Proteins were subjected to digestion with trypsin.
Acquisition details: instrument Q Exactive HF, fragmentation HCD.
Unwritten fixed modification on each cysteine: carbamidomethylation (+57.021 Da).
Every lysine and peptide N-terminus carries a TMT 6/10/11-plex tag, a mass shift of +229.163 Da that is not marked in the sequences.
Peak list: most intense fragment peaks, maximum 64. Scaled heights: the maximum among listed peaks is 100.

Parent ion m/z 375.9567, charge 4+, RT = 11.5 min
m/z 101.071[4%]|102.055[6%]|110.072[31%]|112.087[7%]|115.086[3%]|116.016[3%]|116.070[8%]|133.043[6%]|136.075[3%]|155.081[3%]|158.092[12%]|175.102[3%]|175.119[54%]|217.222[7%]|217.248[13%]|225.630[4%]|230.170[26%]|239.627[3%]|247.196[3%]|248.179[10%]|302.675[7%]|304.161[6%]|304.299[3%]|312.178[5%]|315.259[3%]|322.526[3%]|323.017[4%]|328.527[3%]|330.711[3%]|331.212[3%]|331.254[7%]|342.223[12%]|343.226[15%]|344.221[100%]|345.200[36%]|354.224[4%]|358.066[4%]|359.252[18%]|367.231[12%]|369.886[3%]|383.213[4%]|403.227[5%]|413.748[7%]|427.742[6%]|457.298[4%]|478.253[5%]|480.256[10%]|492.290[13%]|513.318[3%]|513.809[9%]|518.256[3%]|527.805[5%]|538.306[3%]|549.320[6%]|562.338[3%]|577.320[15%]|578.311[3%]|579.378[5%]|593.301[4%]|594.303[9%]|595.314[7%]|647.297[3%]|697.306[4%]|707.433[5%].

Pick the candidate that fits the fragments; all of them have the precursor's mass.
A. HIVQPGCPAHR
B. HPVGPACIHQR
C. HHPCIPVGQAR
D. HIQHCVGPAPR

A (HIVQPGCPAHR).

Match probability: 95%
Peaks accounted for: 175.119 y(1) | 312.178 y(2) | 383.213 y(3) | 367.231 b(1) | 579.378 b(3) | 707.433 b(4) | 354.224 b(4)^2+ | 595.314 b(9)^2+ | 158.092 y(1)-NH3 | 101.071 immonium Q | 110.072 immonium H | 112.087 immonium R-NH3 | 133.043 immonium C(cam) | 230.170 cleaved tag